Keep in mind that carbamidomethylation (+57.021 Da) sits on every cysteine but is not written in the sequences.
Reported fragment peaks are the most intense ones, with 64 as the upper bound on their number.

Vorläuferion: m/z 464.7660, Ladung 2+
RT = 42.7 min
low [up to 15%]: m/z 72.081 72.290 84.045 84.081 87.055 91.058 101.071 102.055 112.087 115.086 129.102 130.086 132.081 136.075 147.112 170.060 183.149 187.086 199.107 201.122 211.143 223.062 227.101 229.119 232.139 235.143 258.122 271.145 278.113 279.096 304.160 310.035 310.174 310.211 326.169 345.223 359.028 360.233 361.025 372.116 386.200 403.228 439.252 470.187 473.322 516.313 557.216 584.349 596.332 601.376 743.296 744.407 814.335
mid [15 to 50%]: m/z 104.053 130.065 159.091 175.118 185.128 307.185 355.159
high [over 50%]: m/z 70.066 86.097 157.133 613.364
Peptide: ALMPIVER (confidence 0.99)
Modifications: none; Chemical formula: C41H73N11O11S; Backbone bonds with an ion: 6 of 7; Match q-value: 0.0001; Protein: Protein translocase subunit SecA (secA, A0A0K2G7Q5); Residues: 20-27; Protein's organism: Nitrospira moscoviensis; Neutral mass: 927.517 Da
Peak annotations: 175.118 y1, 304.160 y2, 403.228 y3, 516.313 y4, 613.364 y5, 307.185 y5++, 744.407 y6, 185.128 b2, 386.200 y3-NH3, 596.332 y5-NH3, 157.133 a2, 183.149 int. PI-CO, 201.122 int. VE-CO, 211.143 int. PI, 229.119 int. VE, 310.211 int. PIV, 439.252 int. PIVE, 70.066 imm P, 72.081 imm V, 84.045 imm E-H2O, 86.097 imm L/I, 102.055 imm E, 104.053 imm M, 112.087 imm R-NH3

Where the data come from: Organism(s): Nitrospira moscoviensis. Recorded for this sample: run type: fraction series; strain: M-1; genome: NZ_CP011801.1; material: cells; medium: NOB mineral salts medium with nitrite; setting: membrane bioreactor, steady state; extract: soluble protein fraction, high pH reversed-phase fractionated; fraction: high pH fraction 4. The proteins had been digested by trypsin. The instrument was Q Exactive.